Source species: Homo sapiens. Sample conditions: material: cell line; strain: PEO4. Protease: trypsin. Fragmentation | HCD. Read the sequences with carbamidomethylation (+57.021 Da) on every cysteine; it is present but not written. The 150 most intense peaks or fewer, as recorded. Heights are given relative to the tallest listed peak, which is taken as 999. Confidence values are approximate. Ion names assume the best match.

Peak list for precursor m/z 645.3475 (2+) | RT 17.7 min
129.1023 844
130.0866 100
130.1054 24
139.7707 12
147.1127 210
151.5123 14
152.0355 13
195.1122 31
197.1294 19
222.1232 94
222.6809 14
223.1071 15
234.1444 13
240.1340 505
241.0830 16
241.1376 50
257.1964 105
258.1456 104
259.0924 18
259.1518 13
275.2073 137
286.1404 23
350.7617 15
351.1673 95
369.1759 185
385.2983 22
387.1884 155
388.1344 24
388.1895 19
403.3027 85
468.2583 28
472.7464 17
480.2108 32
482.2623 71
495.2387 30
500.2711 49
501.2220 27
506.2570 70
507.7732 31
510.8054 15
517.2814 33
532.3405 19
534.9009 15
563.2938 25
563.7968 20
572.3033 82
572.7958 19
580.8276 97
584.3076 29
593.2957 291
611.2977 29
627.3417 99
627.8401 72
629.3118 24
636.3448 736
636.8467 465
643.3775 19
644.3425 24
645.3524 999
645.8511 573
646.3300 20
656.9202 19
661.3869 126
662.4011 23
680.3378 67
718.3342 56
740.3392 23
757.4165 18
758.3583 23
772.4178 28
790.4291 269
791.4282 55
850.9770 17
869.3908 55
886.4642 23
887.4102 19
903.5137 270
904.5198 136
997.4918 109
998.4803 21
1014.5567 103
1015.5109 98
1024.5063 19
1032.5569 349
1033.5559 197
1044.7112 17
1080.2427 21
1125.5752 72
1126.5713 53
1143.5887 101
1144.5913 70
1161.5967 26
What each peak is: y1+ (147.1127); y2+ (275.2073); y3+ (403.3027); y4+ (532.3405); y5+ (661.3869); y6+ (790.4291); y7+ (903.5137); y8+ (1032.5569); y9++ (580.8276); b2+ (258.1456); b3+ (387.1884); b4+ (500.2711); b5+ (629.3118); b6+ (758.3583); b7+ (887.4102); b9+ (1143.5887); b9++ (572.3033); y1-H2O+ (129.1023); y1-NH3+ (130.0866); y2-H2O+ (257.1964); y5-H2O+ (643.3775); y6-H2O+ (772.4178); y8-H2O+ (1014.5567); y8-H2O++ (507.7732); b2-H2O+ (240.1340); b3-H2O+ (369.1759); b4-H2O+ (482.2623); b5-H2O+ (611.2977); b6-H2O+ (740.3392); b7-H2O+ (869.3908); b8-H2O+ (997.4918); b8-NH3+ (998.4803); b9-H2O+ (1125.5752); b9-H2O++ (563.2938); precursor-H2O++ (636.3448); precursor++ (645.3524); internal-EE-H2O (241.0830); internal-EE (259.0924); internal-EEE (388.1344); internal-ELEE (501.2220); y1-H2O+ iso1 (130.1054); b2-H2O+ iso1 (241.1376); b2+ iso1 (259.1518); b3+ iso1 (388.1895); b9-H2O++ iso1 (563.7968); precursor-H2O++ iso1 (636.8467); precursor++ iso1 (645.8511); y6+ iso1 (791.4282); y7+ iso1 (904.5198); y8+ iso1 (1033.5559); b9-H2O+ iso1 (1126.5713); b9+ iso1 (1144.5913)
Likeliest peptide: EKELEEEKKK
Reliability: near certain
Monoisotopic mass: 1288.6874 Da
Share of listed intensity explained: 83%
Backbone bonds with an ion: 9 of 9
Residues the ladder does not order: none